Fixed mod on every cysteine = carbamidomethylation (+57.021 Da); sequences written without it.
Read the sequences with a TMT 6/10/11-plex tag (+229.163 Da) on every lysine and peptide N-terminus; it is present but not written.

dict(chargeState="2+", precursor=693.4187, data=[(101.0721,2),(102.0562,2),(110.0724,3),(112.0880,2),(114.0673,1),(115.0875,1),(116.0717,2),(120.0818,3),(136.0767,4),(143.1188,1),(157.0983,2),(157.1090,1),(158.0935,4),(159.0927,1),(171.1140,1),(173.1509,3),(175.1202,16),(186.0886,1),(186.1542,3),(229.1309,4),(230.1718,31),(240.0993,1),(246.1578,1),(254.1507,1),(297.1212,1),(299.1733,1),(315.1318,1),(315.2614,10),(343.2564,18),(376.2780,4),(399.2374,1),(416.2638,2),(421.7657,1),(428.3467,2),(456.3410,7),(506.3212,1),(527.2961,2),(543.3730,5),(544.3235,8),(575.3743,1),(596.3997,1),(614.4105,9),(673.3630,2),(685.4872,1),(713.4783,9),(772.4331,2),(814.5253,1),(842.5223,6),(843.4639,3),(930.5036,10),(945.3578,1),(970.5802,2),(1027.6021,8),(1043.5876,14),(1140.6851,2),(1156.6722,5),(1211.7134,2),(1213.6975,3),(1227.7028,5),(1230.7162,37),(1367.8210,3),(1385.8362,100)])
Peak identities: 175.1202 [y1 +R] | 246.1578 [y2 +A] | 416.2638 [y4 +GL] | 544.3235 [y5 +Q] | 673.3630 [y6 +E] | 772.4331 [y7 +V] | 843.4639 [y8 +A] | 930.5036 [y9 +S] | 1043.5876 [y10 +L] | 343.2564 [b1 +L] | 456.3410 [b2 +L] | 543.3730 [b3 +S] | 614.4105 [b4 +A] | 713.4783 [b5 +V] | 842.5223 [b6 +E] | 970.5802 [b7 +Q] | 1027.6021 [b8 +G] | 1140.6851 [b9 +L] | 1211.7134 [b10 +A] | 157.1090 [y1-H2O] | 158.0935 [y1-NH3] | 229.1309 [y2-NH3] | 399.2374 [y4-NH3] | 527.2961 [y5-NH3] | 596.3997 [b4-H2O] | 315.2614 [a1] | 428.3467 [a2] | 685.4872 [a5] | 814.5253 [a6] | 1385.8362 [precursor] | 297.1212 [int EQG-H2O] | 299.1733 [int QGL] | 315.1318 [int EQG] | 101.0721 [imm(Q)] | 102.0562 [imm(E)] | 112.0880 [imm(R-NH3)] | 230.1718 [tag ion]
Suggested sequence: LLSAVEQGLAR (confidence 0.99)
Modifications: only the fixed ones; Molecular formula: C58[13C]4H109N16[15N]O18; Calculated monoisotopic mass: 1384.8241 Da; Explained intensity: 76%; Bonds covered: 10 of 10; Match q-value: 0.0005; Source protein: Response regulator (ntrX, Q0K5H1); Protein positions: 110-120; Precursor neutral mass: 1384.823 Da; Order taken from the database: none

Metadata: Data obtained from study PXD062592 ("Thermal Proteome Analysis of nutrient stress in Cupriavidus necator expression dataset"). The sample comes from Cupriavidus necator H16. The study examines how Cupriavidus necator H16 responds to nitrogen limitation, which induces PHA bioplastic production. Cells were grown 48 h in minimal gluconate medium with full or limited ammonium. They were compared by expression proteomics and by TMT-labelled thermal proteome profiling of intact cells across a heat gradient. Sample conditions: strain: H16; material: cells. Digestion: trypsin. Spectra were acquired on Q Exactive. These are deconvoluted peaks, so an ion of higher charge, the precursor included, can appear at its 1+ m/z.